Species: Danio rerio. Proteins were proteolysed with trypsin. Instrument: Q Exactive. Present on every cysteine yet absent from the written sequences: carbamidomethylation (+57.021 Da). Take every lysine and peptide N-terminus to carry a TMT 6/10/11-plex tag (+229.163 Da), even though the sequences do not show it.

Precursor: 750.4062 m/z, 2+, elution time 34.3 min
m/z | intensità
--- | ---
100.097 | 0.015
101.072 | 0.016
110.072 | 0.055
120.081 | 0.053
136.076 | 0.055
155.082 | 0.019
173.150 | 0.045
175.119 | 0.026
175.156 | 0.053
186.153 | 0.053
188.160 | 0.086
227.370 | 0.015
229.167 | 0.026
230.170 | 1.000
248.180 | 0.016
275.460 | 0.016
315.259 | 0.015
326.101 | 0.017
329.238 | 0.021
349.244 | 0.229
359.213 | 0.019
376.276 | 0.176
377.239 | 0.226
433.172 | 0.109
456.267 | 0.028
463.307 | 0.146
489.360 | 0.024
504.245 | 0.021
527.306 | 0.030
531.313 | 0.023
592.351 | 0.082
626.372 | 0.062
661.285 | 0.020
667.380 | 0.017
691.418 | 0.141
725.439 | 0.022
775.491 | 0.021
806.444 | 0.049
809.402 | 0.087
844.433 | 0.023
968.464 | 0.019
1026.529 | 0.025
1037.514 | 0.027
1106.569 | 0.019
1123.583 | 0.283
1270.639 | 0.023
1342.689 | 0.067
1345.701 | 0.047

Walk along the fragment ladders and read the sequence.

Converting the precursor at m/z 750.4062 (2+) to neutral mass gives 1498.798 Da.

y ions, from the C-terminus, starting at water plus a proton (19.018):
y1 376.276: +357.258 = K(+229.16)
y2 463.307: +87.031 = S
y3 592.351: +129.044 = E
y4 691.418: +99.067 = V
y5 806.444: +115.026 = D
y7 1026.529: +220.085 = a mass that would fit G + Y
y8 1123.583: +97.054 = P
Intact peptide (MH+) less the final y ion: 376.22 = F with the terminal +229.16

With a proton (1.007) as the starting point, the b ladder from the N-terminus reads:
b1 377.239: +376.232 = F with the terminal +229.16
b3 531.313: +154.074 = a mass that would fit G + P
b5 809.402: +278.089 = a mass that would fit D + Y, or F + M, or M + M(+15.99)
b7 1037.514: +228.112 = a mass that would fit D + L/I, or E + V, or M + P
Final b -> MH+ less water: 444.28 = a mass that would fit K(+229.16) + S

Between the cleavages of b 531.313 and y 1026.529, by the precursor mass: 57.03 = G
Between the cleavages of b 531.313 and y 806.444, by the precursor mass: 163.06 = Y

matched_peptide = FPGYDVESK; calculated_mass = 1498.807 Da.

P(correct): 99%
Peak assignments: tag ion at 230.17 | y8 at 1123.58 | a1 at 349.24 | b1 at 377.24 | y1 at 376.28 | y2 at 463.31 | y4 at 691.42 | int(PGYD) at 433.17 | b5 at 809.40 | y3 at 592.35 | imm Y at 136.08 | imm F at 120.08 | y5 at 806.44 | b7 at 1037.51 | y7 at 1026.53 | b3 at 531.31 | int(PGYDVE) at 661.29 | int(PG) at 155.08